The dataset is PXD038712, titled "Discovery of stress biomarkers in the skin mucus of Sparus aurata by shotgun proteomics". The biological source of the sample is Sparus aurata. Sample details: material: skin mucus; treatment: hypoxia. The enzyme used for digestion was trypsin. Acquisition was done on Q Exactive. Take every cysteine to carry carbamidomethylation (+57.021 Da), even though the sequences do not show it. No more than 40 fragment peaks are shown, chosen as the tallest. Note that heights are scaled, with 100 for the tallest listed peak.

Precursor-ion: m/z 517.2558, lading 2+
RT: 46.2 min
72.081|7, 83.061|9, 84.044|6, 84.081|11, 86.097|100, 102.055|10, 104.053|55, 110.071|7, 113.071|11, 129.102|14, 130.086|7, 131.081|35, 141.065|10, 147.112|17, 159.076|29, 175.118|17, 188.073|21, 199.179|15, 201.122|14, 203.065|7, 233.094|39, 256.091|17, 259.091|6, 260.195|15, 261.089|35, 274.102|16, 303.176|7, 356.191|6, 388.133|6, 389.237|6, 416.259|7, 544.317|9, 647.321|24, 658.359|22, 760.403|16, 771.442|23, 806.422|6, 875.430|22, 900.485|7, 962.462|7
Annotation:
y1 +K 147.112
y2 +L 260.195
y3 +E 389.237
y5 +EE 647.321
y6 +L 760.403
y7 +D 875.430
y8 +S 962.462
b2 +AS 159.076
b3 +D 274.102
y1-H2O 129.102
y1-NH3 130.086
b2-H2O 141.065
b3-H2O 256.091
a2 131.081
internal-SD 203.065
internal-EE 259.091
internal-EEE 388.133
imm(E-H2O) 84.044
imm(K-NH3) 84.081
imm(L/I) 86.097
imm(E) 102.055
Call: ASDLEEELK
Est. probability: 99%
Runners-up: n/a
Mods: none; Chemical formula: C43H72N10O19; Calculated monoisotopic mass: 1032.4975 Da; Intensity explained: 54%; Bond coverage: 7 of 8; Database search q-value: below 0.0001; Taxon: Sparus aurata; Neutral mass: 1032.497 Da
Likely also present: MELNQLQR/2 at m/z 516.27, with y1 175.118, b2 261.089, y2 303.176, y3 416.259, y4 544.317, y5 658.359, y6 771.442, y7 900.485